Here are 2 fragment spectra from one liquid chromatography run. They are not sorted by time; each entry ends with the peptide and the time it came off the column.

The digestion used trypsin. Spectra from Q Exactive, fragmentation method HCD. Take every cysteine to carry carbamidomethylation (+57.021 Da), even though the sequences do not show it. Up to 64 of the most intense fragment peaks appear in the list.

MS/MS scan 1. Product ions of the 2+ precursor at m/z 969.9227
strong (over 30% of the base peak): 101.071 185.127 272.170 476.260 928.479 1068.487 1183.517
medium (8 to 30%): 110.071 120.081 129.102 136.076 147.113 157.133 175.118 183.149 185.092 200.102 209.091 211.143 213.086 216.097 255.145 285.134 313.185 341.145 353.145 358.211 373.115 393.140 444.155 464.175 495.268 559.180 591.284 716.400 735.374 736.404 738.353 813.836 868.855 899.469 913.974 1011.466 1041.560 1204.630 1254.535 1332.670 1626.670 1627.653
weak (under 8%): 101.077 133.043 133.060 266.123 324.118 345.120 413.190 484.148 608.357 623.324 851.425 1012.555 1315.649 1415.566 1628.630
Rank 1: IAQPDCAN[+0.9840]GCIFDGFPR
Confidence: 99%
What each peak is: 101.071 imm. Q, 120.081 imm. F, 133.043 imm. C(cam), 157.133 a2, 175.118 y1, 185.092 int. PD-28, 185.127 b2, 200.102 int. AQ, 213.086 int. PD, 255.145 y2-17, 272.170 y2, 313.185 b3, 341.145 int. QPD, 373.115 int. PDC, 444.155 int. PDCA, 476.260 y4, 559.180 int. PDCAN[+0.9840], 591.284 y5, 738.353 y6, 813.836 y14^2, 851.425 y7, 868.855 y15-18^2, 1011.466 y8, 1068.487 y9, 1183.517 y10, 1254.535 y11, 1626.670 y14
Elution time: 109.6 minutes

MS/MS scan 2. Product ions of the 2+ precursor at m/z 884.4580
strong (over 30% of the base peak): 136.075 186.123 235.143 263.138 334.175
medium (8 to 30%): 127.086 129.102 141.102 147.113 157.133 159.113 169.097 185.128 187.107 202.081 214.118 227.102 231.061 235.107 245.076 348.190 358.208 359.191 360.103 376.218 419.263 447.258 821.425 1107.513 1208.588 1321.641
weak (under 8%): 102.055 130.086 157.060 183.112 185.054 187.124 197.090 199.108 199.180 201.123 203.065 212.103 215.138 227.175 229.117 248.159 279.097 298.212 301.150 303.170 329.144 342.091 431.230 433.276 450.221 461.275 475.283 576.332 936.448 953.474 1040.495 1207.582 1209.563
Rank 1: VYAIITGNN[+0.9840]SGTTVQTK
Confidence: 85%
Alternatives: VYAIITGN[+0.9840]NSGTTVQTK (prob. 10%)
What each peak is for the first candidate: 129.102 y1-18, 130.086 y1-17, 136.075 imm. Y, 147.113 y1, 157.133 int. AI-28, 183.112 int. TV-18, 185.054 int. N[+0.9840]S-18, 185.128 int. AI, 199.180 int. II-28, 201.123 int. TV, 203.065 int. N[+0.9840]S, 215.138 int. IT, 227.175 int. II, 235.107 int. YA, 235.143 a2, 248.159 y2, 263.138 b2, 298.212 int. AII, 334.175 b3, 348.190 int. YAI, 358.208 y3-18, 359.191 y3-17, 376.218 y3, 419.263 a4, 447.258 b4, 461.275 int. YAII, 475.283 y4, 576.332 y5, 821.425 y8, 936.448 y9, 1107.513 y11, 1208.588 y12, 1321.641 y13
Elution time: 69.7 minutes